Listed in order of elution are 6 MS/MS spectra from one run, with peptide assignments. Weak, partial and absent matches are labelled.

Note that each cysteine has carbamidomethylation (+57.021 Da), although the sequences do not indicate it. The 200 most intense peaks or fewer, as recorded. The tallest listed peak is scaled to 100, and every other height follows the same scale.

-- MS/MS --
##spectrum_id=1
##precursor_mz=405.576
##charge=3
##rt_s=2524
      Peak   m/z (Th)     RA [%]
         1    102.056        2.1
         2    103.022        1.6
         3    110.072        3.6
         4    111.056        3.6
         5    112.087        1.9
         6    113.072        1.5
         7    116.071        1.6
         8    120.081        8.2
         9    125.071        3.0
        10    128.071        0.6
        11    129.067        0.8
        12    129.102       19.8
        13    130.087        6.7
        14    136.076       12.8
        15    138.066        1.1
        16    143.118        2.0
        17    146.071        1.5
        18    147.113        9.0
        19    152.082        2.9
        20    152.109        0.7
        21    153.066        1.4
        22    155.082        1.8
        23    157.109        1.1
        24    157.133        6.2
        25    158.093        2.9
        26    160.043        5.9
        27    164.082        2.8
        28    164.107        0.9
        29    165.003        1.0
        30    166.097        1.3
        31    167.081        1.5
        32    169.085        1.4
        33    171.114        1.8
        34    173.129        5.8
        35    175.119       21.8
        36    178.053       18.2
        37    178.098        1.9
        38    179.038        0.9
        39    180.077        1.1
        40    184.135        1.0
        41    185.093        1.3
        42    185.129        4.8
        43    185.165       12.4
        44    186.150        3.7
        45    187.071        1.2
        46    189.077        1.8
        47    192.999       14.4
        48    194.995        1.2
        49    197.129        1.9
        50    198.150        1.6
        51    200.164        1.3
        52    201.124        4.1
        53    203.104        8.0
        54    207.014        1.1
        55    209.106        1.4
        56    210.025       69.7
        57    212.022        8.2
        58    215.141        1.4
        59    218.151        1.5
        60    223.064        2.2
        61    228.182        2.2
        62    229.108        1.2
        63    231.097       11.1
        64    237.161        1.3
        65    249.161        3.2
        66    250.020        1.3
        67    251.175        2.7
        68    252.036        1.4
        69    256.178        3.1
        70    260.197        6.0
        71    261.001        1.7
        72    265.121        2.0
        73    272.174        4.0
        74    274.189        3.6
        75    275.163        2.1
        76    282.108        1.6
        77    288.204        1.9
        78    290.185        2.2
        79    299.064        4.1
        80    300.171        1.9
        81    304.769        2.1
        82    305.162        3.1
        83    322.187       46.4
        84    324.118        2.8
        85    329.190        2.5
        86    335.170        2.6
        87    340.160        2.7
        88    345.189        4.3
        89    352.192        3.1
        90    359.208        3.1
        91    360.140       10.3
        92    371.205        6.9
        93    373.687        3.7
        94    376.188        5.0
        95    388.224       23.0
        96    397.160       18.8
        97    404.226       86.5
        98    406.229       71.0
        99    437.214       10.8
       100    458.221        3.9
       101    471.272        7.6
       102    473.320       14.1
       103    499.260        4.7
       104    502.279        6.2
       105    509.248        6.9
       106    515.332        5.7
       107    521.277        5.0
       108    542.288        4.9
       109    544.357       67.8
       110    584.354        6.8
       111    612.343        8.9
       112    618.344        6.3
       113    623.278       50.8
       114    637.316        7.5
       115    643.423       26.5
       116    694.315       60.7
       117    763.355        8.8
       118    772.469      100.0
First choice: LVTEEVAAKVR
Match confidence: uncertain, 55%
Annotated peaks: 175.119 [y1]; 274.189 [y2]; 473.320 [y4]; 237.161 [y4++]; 544.357 [y5]; 643.423 [y6]; 772.469 [y7]; 471.272 [b9++]; 157.109 [y1-H2O]; 158.093 [y1-NH3]; 256.178 [y2-H2O]; 185.165 [a2]; 360.140 [internal TEE]; 102.056 [immonium E]; 112.087 [immonium R-NH3]

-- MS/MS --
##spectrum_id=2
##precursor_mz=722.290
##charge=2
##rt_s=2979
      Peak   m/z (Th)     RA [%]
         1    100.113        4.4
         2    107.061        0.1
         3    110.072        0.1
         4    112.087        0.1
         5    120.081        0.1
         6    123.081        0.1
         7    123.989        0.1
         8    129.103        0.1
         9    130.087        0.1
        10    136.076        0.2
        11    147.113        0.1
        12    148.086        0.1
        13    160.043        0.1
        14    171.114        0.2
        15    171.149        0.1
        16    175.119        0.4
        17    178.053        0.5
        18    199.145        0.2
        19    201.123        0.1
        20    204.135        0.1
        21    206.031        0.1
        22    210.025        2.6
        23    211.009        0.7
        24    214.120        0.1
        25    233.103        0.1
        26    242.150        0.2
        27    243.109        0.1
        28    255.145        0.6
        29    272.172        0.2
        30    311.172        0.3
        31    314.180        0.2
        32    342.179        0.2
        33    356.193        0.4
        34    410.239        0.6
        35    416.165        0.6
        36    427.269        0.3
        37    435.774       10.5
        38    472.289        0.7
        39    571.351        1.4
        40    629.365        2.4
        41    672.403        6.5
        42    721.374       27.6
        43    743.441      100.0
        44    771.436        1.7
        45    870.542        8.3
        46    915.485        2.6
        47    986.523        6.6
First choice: no confident match
Part of the spectrum fits: LGANVASAQGPTGLGK (2+), giving 147.113 [y1]; 171.114 [b2]; 204.135 [y2]; 242.150 [b3]; 356.193 [b4]; 629.365 [y7]; 915.485 [y10]; 986.523 [y11]

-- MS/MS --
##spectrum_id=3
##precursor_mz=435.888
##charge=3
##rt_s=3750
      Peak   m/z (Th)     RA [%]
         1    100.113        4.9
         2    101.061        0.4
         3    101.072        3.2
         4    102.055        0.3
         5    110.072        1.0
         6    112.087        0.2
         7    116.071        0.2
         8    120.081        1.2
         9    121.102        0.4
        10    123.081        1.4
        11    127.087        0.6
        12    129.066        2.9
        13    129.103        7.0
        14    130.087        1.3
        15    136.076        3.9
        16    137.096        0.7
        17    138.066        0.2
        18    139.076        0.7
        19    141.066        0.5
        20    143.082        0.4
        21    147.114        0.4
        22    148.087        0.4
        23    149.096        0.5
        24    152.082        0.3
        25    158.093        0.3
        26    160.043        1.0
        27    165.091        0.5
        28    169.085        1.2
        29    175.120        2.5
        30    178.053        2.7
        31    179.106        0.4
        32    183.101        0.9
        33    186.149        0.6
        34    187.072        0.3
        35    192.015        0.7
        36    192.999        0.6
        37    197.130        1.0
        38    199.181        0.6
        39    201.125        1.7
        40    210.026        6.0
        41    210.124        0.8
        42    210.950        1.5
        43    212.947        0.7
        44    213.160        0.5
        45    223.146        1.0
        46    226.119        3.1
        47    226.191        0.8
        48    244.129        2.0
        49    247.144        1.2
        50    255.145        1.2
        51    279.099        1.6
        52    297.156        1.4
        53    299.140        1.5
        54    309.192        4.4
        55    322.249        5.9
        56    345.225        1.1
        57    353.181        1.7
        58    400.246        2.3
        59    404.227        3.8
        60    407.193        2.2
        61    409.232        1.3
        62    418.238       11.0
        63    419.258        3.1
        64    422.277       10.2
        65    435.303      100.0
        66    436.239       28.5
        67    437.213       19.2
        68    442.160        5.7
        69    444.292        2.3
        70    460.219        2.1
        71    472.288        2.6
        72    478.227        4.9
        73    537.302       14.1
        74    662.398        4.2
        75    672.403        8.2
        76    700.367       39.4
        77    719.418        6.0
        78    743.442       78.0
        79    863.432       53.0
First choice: no confident match

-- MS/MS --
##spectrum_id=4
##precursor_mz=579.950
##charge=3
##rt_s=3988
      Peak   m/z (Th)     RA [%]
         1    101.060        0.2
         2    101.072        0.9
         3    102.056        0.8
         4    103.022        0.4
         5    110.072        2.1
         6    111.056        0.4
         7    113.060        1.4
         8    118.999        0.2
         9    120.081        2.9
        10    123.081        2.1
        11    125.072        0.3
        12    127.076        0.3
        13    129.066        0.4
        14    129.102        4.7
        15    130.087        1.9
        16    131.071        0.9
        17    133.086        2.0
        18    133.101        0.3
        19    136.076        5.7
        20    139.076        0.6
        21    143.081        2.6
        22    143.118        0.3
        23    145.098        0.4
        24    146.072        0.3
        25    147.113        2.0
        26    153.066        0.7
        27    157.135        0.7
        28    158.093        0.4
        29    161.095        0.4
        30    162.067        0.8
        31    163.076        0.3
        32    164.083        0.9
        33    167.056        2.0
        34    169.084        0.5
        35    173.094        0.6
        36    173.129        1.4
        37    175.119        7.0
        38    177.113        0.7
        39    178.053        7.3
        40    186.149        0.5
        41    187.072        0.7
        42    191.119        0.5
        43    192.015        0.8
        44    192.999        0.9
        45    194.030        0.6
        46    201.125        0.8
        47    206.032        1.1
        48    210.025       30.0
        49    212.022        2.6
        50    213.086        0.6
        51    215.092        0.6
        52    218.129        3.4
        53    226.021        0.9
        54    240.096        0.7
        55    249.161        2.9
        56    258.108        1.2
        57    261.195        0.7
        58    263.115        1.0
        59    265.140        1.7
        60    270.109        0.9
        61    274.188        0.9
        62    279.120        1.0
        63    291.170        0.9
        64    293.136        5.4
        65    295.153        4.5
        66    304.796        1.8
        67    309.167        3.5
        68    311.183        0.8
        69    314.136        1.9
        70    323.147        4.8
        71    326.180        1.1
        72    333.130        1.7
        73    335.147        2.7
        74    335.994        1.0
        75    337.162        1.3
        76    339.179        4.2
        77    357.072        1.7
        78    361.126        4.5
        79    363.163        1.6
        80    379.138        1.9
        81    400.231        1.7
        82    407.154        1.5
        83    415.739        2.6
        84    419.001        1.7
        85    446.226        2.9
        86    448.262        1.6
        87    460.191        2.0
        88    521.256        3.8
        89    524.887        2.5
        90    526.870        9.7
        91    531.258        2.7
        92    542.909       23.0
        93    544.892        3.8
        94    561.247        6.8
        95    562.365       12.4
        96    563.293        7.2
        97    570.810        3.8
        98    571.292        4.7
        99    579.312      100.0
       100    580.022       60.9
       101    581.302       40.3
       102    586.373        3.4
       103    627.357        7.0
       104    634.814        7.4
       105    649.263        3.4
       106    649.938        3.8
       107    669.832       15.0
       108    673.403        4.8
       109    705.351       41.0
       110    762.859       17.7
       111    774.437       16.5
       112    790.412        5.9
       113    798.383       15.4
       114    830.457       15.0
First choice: none found

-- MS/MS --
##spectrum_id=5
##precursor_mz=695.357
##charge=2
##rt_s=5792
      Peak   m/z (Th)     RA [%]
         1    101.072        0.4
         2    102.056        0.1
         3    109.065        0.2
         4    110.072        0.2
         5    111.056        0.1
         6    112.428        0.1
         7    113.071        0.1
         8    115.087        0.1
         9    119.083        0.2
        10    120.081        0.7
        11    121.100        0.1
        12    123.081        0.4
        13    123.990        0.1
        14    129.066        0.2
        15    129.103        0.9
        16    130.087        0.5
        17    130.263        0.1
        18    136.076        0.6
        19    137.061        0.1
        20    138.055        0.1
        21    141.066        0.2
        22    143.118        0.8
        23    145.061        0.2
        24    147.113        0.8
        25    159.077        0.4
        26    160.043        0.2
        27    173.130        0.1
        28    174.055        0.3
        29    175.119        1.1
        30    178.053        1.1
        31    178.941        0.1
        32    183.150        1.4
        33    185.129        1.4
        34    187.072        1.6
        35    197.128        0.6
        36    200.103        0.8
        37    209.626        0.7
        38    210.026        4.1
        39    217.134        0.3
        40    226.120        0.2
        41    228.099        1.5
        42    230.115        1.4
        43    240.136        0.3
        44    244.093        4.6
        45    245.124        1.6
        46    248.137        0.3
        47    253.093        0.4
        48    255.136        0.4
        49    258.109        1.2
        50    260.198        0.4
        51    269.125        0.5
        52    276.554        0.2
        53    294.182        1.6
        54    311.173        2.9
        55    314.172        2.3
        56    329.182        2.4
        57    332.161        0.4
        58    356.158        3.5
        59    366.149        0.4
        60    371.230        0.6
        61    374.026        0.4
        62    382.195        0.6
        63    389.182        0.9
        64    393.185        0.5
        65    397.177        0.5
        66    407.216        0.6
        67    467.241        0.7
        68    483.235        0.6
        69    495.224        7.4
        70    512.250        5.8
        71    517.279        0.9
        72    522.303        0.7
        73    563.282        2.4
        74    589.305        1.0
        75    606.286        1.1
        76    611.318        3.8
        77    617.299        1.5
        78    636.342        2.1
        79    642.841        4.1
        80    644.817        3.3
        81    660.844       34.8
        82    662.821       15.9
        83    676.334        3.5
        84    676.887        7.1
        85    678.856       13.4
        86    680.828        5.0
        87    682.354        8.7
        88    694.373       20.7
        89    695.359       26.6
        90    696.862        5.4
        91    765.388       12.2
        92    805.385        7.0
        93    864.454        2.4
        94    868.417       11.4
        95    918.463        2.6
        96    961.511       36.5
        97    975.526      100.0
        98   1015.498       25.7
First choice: no reliable match

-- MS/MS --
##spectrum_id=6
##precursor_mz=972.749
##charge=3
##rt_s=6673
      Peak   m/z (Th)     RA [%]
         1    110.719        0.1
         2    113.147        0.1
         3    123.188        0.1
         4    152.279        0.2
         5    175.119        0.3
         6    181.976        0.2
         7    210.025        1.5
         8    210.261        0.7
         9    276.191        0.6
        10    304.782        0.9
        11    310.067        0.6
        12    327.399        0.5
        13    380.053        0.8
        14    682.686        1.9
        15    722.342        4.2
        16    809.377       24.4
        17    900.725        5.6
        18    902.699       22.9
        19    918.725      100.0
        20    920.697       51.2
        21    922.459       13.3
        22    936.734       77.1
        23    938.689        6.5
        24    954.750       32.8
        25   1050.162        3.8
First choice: no confident match

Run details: organism=Chlamydomonas reinhardtii. The proteins underwent trypsin digestion. The experiment used Q Exactive HF as its mass spectrometer.